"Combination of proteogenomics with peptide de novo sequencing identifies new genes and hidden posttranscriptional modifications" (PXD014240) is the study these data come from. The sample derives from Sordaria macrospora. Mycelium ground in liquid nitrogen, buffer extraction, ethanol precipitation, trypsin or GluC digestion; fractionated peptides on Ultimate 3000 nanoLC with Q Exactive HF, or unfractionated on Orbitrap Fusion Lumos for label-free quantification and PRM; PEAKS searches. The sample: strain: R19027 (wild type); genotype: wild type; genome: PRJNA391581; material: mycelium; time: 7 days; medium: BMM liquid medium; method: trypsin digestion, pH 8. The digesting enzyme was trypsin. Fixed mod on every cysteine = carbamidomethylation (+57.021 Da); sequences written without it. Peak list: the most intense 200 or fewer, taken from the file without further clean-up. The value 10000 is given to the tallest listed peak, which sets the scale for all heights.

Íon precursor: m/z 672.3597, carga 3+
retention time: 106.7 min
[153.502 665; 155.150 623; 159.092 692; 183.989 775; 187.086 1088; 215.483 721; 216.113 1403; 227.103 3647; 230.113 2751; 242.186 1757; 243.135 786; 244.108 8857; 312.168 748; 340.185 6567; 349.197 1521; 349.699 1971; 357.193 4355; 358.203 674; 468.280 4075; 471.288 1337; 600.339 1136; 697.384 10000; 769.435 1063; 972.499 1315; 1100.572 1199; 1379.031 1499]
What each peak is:
  159.092 imm. W
  216.113 a2
  227.103 int. PE
  230.113 y2
  242.186 int. LK
  243.135 int. LE
  244.108 b2
  340.185 y6-H2O++
  349.197 y6++
  357.193 b3
  358.203 y3
  468.280 int. PELK
  471.288 y4
  600.339 y5
  697.384 y6
  972.499 y9
  1100.572 b10
Putative peptide: GWLLESPFIGFAPELKPN (99%)
Modifications: none
Elemental formula: C98H143N21O25
Monoisotopic mass: 2014.0564 Da
Precursor mass error: +0.4 ppm
Share of listed intensity explained: 85%
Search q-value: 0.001
Protein: Serine aminopeptidase S33 domain-containing protein (SMACR_06635, A0A8S8ZP31)
Position in protein: 137-154
Order taken from the database: G1-W2, L4-I9, F11-A12, P17-N18